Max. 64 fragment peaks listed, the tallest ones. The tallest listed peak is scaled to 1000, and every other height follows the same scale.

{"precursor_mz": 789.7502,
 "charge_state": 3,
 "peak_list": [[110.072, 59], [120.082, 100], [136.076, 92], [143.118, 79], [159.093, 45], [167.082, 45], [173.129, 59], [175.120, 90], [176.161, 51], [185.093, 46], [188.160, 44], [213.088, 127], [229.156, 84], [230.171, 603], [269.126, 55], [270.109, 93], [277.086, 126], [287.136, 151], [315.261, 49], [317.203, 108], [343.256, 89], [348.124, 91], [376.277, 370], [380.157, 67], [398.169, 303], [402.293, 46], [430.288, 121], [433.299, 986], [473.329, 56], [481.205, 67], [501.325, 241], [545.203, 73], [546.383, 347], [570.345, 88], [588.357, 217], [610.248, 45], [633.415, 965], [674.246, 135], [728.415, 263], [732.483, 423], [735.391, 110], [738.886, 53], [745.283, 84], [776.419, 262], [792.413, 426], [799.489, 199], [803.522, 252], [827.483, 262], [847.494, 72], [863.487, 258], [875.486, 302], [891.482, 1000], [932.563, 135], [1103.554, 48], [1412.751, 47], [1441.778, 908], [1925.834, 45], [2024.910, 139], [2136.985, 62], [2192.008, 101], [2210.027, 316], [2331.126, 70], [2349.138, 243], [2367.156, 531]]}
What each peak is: y1 +K(+229.16) (376.277); y2 +G (433.299); y3 +L (546.383); y4 +S (633.415); y5 +V (732.483); y6 +A (803.522); y7 +E (932.563); y12 2+ (738.886); b1 +(+229.16)-S (317.203); b2 +L (430.288); b3 +A (501.325); b4 +S (588.357); b5 +M(+15.99) (735.391); b6 +G (792.413); b7 +V (891.482); b9 +PD (1103.554); b4-H2O (570.345); b6-CH4SO (728.415); b7-CH4SO (827.483); a2 (402.293); a3 (473.329); a7 (863.487); internal-PD-CO (185.093); internal-PD (213.088); internal-PDG (270.109); internal-M(+15.99)E (277.086); internal-M(+15.99)EA (348.124); internal-PDGQ (398.169); internal-PDGQM(+15.99) (545.203); internal-PDGQM(+15.99)E (674.246); whole tag (230.171)
Best match: (+229.16)-SLASM(+15.99)GVPDGQM(+15.99)EAVSLGK(+229.16)
Confidence in the match: confident, 99%
Alternative assignments: none in contention
Modified residues: a TMT 6/10/11-plex tag on the N-terminus, oxidation on M5, oxidation on M12 and a TMT 6/10/11-plex tag on K19
Error: +2.6 ppm
Bonds covered: 15 of 18
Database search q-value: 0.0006
Species: Cupriavidus necator
Order taken from the database: P8-D9, G10-M12

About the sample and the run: The biological material was derived from Cupriavidus necator H16. Proteolytic enzyme: trypsin. Instrument = Q Exactive. These are deconvoluted peaks, so an ion of higher charge, the precursor included, can appear at its 1+ m/z.